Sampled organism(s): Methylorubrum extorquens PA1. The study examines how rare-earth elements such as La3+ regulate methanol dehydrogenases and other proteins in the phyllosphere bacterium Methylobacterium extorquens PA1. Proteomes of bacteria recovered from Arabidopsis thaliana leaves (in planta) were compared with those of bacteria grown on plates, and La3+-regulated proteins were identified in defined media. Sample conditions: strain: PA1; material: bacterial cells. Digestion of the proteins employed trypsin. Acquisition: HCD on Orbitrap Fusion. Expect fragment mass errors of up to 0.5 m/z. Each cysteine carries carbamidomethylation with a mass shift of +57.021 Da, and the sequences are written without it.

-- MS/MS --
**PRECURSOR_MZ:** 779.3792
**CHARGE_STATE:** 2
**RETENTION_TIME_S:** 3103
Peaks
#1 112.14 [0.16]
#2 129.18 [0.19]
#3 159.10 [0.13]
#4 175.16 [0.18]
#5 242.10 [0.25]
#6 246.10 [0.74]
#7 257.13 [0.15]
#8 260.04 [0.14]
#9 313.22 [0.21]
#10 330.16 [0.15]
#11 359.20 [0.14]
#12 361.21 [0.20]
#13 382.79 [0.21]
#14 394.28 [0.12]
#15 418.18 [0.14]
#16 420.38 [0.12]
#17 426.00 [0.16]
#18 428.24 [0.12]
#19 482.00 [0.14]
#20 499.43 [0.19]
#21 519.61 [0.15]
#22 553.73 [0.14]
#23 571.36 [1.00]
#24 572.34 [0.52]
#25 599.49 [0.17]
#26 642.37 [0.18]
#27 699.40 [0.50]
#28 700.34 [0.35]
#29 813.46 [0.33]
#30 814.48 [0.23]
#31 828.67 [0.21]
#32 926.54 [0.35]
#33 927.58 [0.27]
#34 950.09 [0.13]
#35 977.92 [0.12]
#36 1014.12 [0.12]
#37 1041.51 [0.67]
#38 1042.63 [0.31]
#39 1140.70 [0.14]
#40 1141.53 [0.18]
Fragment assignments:
y1 175.16
y2 246.10
y3 361.21
y5 571.36
y6 642.37
y7 699.40
y8 813.46
y9 926.54
y10 1041.51
y11 1140.70
b3 260.04
b5 418.18
b3-H2O 242.10
b4-H2O 313.22
y10 isotope 1042.63
Call: GDSASVDLNGAPLDAR (prob. 99%)
Modified residues: none; Elemental formula: C63H104N20O26; Calculated mass: 1556.7431 Da; Share of listed intensity explained: 54%; Bonds covered: 11 of 15; Order not fixed by the main ion series: G1-S3, A4-S5, P12-L13